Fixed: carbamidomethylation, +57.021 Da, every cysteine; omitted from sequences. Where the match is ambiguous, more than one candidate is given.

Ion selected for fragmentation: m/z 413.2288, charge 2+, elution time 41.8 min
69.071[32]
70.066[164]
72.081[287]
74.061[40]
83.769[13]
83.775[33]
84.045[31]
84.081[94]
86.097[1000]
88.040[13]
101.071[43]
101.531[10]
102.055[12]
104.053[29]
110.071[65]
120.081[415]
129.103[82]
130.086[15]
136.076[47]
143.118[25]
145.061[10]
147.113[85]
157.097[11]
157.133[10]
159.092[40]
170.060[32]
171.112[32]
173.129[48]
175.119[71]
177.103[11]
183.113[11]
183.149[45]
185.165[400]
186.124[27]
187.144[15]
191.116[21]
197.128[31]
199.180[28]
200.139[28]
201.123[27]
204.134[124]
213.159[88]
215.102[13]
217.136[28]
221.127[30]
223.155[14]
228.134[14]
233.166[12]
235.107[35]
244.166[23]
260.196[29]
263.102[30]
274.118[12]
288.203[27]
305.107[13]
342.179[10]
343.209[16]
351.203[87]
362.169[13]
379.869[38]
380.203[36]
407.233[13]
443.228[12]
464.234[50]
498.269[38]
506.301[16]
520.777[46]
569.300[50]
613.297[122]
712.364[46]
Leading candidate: IVDFFGK, probability 0.99
Chemical formula: C41H60N8O10
Monoisotopic mass: 824.4432 Da
Precursor error: -0.2 ppm
Backbone bonds with an ion: 6 of 6
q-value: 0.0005
From protein: WD repeat-containing protein 7 (PSYICH_LOCUS11457, A0A9P0GC98)
Residues: 749-755
Precursor neutral mass: 824.443 Da
Labelled peaks:
ion	m/z
y(1)	147.11
y(2)	204.13
y(3)	351.20
y(4)	498.27
y(5)	613.30
y(6)	712.36
b(2)	213.16
y(1)-H2O	129.10
y(1)-NH3	130.09
y(2)-H2O	186.12
a(2)	185.17
VD internal	215.10
DF-CO internal	235.11
DF internal	263.10
VDF internal	362.17
Imm-V	72.08
Imm-K-NH3	84.08
Imm-L/I	86.10
Imm-D	88.04
Imm-F	120.08

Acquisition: The sample originates from Psylliodes chrysocephalus. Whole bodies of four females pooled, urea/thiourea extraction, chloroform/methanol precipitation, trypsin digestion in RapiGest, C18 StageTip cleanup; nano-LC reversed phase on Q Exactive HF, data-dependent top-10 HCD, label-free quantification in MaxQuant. Sample conditions: material: whole body, adult females (pool of 4). The proteins had been digested by trypsin. The method of fragmentation was HCD.